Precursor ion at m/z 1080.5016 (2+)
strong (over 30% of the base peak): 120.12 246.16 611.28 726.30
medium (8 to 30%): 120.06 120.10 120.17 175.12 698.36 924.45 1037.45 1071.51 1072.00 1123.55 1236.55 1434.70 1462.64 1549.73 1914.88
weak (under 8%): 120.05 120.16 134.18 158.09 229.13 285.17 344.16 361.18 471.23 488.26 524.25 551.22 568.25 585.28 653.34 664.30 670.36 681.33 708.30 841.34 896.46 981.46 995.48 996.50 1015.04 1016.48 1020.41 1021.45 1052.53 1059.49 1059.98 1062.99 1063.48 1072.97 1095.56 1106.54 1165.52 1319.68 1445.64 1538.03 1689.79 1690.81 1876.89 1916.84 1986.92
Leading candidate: AGRGENIPEAQPVDDSYDAR (confidence 0.99)
Modifications: none; Molecular formula: C89H138N28O35; Calculated monoisotopic mass: 2158.9879 Da; Species: Akkermansia muciniphila; Precursor neutral mass: 2158.989 Da; Order not fixed by the main ion series: A1-G2, G4-E5, P8-E9, P12-V13
Peaks accounted for: 175.12 is y1, 246.16 is y2, 361.18 is y3, 524.25 is y4, 611.28 is y5, 726.30 is y6, 841.34 is y7, 1037.45 is y9, 1165.52 is y10, 1236.55 is y11, 1462.64 is y13, 1689.79 is y15, 1016.48 is y18^2+, 285.17 is b3, 471.23 is b5, 585.28 is b6, 698.36 is b7, 924.45 is b9, 995.48 is b10, 1123.55 is b11, 1319.68 is b13, 1434.70 is b14, 1549.73 is b15, 1914.88 is b18, 158.09 is y1-NH3, 229.13 is y2-NH3, 344.16 is y3-NH3, 708.30 is y6-H2O, 1020.41 is y9-NH3, 1445.64 is y13-NH3, 568.25 is b6-NH3, 681.33 is b7-NH3, 1106.54 is b11-NH3, 670.36 is a7, 896.46 is a9, 1095.56 is a11, 1071.51 is precursor-H2O^2+, 1072.00 is precursor-NH3^2+

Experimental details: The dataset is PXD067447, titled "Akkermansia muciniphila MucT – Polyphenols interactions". This one is from Akkermansia muciniphila ATCC BAA-835. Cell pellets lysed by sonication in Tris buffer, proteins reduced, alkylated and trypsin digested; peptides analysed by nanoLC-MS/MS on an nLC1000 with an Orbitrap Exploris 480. Sample conditions: strain: MucT (ATCC BAA-835); material: cells; medium: basal medium; treatment: vehicle control; time: 21 h. Digestion of the proteins employed trypsin. Peptides were fragmented with HCD and the spectra were recorded on Orbitrap Exploris 480.